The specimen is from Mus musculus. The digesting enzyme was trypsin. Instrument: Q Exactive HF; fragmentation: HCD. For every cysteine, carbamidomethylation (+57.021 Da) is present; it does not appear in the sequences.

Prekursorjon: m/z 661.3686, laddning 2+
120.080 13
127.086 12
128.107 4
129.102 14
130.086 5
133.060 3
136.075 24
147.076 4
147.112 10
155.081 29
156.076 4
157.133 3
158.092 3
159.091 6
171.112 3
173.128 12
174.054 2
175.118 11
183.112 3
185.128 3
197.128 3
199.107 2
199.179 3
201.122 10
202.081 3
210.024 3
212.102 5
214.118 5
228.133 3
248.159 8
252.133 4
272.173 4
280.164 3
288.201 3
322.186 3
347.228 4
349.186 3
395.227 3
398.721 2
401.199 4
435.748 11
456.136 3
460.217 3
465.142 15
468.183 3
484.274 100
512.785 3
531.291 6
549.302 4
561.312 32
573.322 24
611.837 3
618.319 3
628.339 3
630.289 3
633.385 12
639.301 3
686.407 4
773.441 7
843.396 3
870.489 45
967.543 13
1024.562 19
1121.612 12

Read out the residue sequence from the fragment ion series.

The precursor sits at m/z 661.3686 with charge 2+, so the neutral mass is 1320.723 Da.

Beginning at water plus a proton (19.018), read the y ions from the C-terminus:
y1 147.112: +128.094 = K
y2 248.159: +101.047 = T
y3 347.228: +99.069 = V
y5 573.322: +226.094 = a gap that may be E + P (this step gives no order)
y6 686.407: +113.085 = L/I
y7 773.441: +87.034 = S
y8 870.489: +97.048 = P
y9 967.543: +97.054 = P
y10 1024.562: +57.019 = G
y11 1121.612: +97.050 = P
MH+ - last y ion: 200.12 = a gap that may be L/I + S, or T + V (this step gives no order)

b ions read from the N-terminal end; the starting point is a proton (1.007):
b2 201.122: +200.115 = a gap that may be L/I + S, or T + V (this step gives no order)
b ion 549.302: +348.180 = a stretch that the mass alone does not identify

That gives [200.115]PGPPSL[226.094]VTK; these steps do not settle the rest. Leu and Ile weigh the same, so both are written L.

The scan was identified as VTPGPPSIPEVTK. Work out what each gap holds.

The gap of 200.115 is VT, calculated 200.116.
The gap of 226.094 is PE, calculated 226.095.
Whole peptide: calculated 1320.729 Da, measured 1320.723.

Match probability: 99%
Fragment matches: 127.086 internal-PG-CO; 129.102 y1-H2O; 130.086 y1-NH3; 147.112 y1; 155.081 internal-PG; 171.112 internal-TP-CO; 173.128 a2; 183.112 b2-H2O; 199.107 internal-TP; 201.122 b2; 248.159 y2; 252.133 internal-PGP; 280.164 b3-H2O; 347.228 y3; 349.186 internal-PGPP; 395.227 internal-PPSI; 435.748 y8^2; 484.274 y9^2; 512.785 y10^2; 531.291 b6-H2O; 549.302 b6; 561.312 y11^2; 573.322 y5; 611.837 y12^2; 618.319 b7-H2O; 686.407 y6; 773.441 y7; 870.489 y8; 967.543 y9; 1024.562 y10; 1121.612 y11